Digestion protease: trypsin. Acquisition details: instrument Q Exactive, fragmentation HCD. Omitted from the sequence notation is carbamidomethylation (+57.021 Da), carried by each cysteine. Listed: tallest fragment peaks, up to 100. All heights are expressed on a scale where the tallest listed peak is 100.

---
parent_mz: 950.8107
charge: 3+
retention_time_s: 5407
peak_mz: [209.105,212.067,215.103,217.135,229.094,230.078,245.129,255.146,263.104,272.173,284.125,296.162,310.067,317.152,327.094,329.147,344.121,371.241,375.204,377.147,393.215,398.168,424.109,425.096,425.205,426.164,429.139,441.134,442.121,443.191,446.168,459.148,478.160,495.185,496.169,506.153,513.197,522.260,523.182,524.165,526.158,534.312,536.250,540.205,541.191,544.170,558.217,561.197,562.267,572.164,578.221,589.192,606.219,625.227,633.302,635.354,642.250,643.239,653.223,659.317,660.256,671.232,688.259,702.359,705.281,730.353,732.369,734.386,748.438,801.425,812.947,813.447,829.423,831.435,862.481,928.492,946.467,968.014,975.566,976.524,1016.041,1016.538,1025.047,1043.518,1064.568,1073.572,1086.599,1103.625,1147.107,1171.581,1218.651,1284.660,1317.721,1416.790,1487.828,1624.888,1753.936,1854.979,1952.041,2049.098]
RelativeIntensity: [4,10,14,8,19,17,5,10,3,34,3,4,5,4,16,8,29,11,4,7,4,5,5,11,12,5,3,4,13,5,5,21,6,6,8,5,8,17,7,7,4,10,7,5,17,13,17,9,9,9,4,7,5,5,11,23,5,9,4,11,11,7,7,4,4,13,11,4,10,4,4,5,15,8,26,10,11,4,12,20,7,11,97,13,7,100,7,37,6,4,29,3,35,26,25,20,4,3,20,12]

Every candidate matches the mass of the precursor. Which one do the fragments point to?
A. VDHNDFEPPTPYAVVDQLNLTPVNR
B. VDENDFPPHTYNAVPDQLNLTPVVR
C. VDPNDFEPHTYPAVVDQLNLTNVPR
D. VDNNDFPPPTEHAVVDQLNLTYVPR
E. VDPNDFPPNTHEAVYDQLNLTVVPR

D, i.e. VDNNDFPPPTEHAVVDQLNLTYVPR. Matches (b and y ions) = 3 for A, 1 for B, 4 for C, 26 for D and 8 for E.

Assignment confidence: 99%
Peak annotations:
m/z 1073.572: y19++
m/z 1025.047: y18++
m/z 1103.625: y9
m/z 1317.721: y11
m/z 272.173: y2
m/z 344.121: DNN internal
m/z 1218.651: y10
m/z 1416.790: y12
m/z 862.481: y7
m/z 1487.828: y13
m/z 635.354: y5
m/z 459.148: DNND internal
m/z 976.524: y17++
m/z 1624.888: y14
m/z 1952.041: y17
m/z 229.094: NN internal
m/z 230.078: DN internal
m/z 558.217: b5
m/z 541.191: b5-NH3
m/z 522.260: PPPTE internal
m/z 215.103: b2
m/z 975.566: y8
m/z 425.205: PPTE internal
m/z 2049.098: y18
m/z 371.241: y3
m/z 633.302: PPTEHA internal
m/z 1016.538: y18-NH3++
m/z 659.317: PPPTEH internal
m/z 748.438: y6
m/z 255.146: y2-NH3
m/z 562.267: PPTEH internal
m/z 329.147: b3
m/z 217.135: FP-CO internal
m/z 1064.568: y19-H2O++
m/z 1086.599: y9-NH3
m/z 688.259: b6-NH3
m/z 377.147: NDF internal
m/z 1016.041: y18-H2O++
m/z 536.250: PTEHA internal
m/z 1147.107: y20++
m/z 426.164: b4-NH3
m/z 540.205: b5-H2O
m/z 813.447: y14++ M+1
m/z 443.191: b4
m/z 245.129: FP internal
m/z 705.281: b6
m/z 812.947: y14++
m/z 968.014: y17-NH3++
m/z 393.215: PPPT internal
m/z 1753.936: y15
m/z 209.105: HA internal
m/z 296.162: PPT internal
m/z 1854.979: y16
m/z 263.104: DF internal